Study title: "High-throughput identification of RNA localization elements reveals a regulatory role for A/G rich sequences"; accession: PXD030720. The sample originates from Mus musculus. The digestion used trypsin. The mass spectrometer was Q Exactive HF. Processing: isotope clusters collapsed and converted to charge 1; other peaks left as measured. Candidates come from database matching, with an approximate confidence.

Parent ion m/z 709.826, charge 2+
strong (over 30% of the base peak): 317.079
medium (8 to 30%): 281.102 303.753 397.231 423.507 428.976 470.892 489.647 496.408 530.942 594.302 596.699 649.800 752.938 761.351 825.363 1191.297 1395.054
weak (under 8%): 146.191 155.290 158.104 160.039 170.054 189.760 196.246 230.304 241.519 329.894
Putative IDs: {"TNQHLGSGQSSM(+15.99)R": 0.60, "none of these": 0.40}
Observed mass: 1417.637 Da
Peak annotations: 594.302 is b5; 761.351 is y8-64; 825.363 is y8